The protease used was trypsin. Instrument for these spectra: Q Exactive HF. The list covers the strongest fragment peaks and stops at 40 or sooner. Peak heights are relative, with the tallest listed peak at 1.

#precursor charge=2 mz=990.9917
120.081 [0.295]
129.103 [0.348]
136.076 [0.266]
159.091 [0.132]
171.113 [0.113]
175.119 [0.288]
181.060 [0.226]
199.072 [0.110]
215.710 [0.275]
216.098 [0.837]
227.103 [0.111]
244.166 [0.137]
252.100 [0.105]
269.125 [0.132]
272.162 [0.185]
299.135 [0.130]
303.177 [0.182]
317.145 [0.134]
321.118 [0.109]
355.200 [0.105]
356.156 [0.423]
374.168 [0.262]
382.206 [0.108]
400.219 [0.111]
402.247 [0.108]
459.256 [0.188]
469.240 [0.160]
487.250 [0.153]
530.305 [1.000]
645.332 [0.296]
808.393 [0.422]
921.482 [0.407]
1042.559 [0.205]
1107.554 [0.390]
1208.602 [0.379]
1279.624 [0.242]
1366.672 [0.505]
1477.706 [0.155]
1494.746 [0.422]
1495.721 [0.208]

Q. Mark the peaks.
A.
ion	m/z
Y immonium	136.076
W immonium	159.091
internal GI	171.113
y1	175.119
b2-17	199.072
b2	216.098
internal TGI	272.162
b3-18	299.135
y2	303.177
b3	317.145
b4-18	356.156
b4	374.168
internal QTGI	400.219
y3	402.247
a5	459.256
b5-18	469.240
b5	487.250
y4	530.305
y5	645.332
y6	808.393
y7	921.482
y8	1107.554
y9	1208.602
y11	1366.672
y12-17	1477.706
y12	1494.746

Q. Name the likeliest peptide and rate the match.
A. SQTGIQSATWLYDQVQR, secure

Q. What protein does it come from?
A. Leucine aminopeptidase 1 (lap1, A1D9K5, Neosartorya fischeri), residues 129 to 145; number of other genes with the same peptide: 3.

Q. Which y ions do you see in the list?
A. y1, y2, y3, y4, y5, y6, y7, y8, y9, y11 and y12.

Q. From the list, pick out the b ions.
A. b2, b3, b4 and b5.